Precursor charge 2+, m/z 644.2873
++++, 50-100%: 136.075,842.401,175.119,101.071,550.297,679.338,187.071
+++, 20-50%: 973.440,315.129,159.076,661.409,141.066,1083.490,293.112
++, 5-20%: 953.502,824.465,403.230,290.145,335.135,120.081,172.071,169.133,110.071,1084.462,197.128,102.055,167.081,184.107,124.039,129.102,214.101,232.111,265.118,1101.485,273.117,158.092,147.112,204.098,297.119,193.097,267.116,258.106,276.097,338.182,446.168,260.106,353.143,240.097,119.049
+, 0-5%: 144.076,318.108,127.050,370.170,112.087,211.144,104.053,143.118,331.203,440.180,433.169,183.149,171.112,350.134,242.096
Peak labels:
175.119	y1 +R
290.145	y2 +D
403.230	y3 +L
550.297	y4 +F
679.338	y5 +E
842.401	y6 +Y
973.440	y7 +M
187.071	b2 +GE
315.129	b3 +Q
446.168	b4 +M
158.092	y1-NH3
273.117	y2-NH3
1083.490	y8-H2O
297.119	b3-H2O
159.076	a2
232.111	QM-CO internal
240.097	EQ-H2O internal
258.106	EQ internal
260.106	QM internal
265.118	YE-CO internal
293.112	YE internal
440.180	YEF internal
101.071	Q immonium
102.055	E immonium
104.053	M immonium
112.087	R-NH3 immonium
120.081	F immonium
136.075	Y immonium
Match: GEQMYEFLDR 99%
Formula: C56H82N14O19S | Calculated monoisotopic mass: 1286.5601 Da | Matched intensity: 70% | Bonds covered: 8 of 9 | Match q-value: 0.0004 | Residues the ladder does not order: G1-E2

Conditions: Cleaved with trypsin. The instrument was Q Exactive. Fragment m/z values are singly charged equivalents where a charge could be assigned, and as recorded otherwise.